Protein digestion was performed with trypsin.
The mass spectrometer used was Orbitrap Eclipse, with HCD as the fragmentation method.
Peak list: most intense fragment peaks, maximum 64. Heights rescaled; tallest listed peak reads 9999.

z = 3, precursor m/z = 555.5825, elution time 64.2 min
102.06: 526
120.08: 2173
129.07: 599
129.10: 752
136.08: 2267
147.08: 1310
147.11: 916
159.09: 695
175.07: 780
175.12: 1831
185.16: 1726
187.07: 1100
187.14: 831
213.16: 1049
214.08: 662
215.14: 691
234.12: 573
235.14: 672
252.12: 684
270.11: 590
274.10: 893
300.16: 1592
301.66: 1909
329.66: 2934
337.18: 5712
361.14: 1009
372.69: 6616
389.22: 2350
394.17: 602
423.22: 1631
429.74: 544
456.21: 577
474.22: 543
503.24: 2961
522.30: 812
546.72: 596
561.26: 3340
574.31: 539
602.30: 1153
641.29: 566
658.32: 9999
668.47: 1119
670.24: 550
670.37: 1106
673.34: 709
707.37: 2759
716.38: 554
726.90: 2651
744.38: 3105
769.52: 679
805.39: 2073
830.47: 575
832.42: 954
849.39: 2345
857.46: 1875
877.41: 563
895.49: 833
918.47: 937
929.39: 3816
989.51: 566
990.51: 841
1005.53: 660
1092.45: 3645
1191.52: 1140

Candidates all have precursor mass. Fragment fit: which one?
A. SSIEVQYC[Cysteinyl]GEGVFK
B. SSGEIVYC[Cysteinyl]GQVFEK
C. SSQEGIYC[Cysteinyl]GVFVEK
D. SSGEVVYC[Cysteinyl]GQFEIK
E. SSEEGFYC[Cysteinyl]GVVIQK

The answer is B, SSGEIVYC[Cysteinyl]GQVFEK.

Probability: 0.90
Assignments:
y_1 147.11
y_3 423.22
y_4 522.30
y_6 707.37
y_7 929.39
y_8 1092.45
y_8++ 546.72
y_9 1191.52
b_2 175.07
b_4 361.14
b_5 474.22
y_1-H2O 129.10
b_3-H2O 214.08
b_5-H2O 456.21
a_2 147.08
internal SGE 274.10
internal GEI 300.16
E immonium 102.06
F immonium 120.08
Y immonium 136.08